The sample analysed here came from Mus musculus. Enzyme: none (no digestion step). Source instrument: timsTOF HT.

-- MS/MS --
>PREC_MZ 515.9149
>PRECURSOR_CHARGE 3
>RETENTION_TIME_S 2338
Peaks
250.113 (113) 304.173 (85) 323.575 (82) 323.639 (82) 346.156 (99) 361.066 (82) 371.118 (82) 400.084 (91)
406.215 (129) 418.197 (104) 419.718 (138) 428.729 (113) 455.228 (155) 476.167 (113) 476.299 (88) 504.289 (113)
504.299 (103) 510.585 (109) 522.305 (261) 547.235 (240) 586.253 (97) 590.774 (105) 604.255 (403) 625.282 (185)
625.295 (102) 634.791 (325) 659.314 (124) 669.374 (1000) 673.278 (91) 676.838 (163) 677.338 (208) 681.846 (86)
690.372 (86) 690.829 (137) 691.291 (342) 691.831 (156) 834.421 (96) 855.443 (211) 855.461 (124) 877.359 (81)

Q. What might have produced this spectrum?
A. SKDSEGSWFRSLF, secure, 99%

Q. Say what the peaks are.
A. 522.31 is y4; 669.37 is y5 +F; 855.44 is y6 +W; 418.20 is b4; 547.24 is b5 +E; 604.26 is b6 +G; 691.29 is b7 +S; 877.36 is b8 +W; 590.77 is b10^2+ +FR; 690.83 is b12^2+ +SL; 504.29 is y4-18; 419.72 is y6-17^2+; 586.25 is b6-18; 673.28 is b7-18; 625.28 is b11-18^2+

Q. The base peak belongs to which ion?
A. m/z 669.374 is identified as y5, representing the last 5 residues (FRSLF), charge 1+.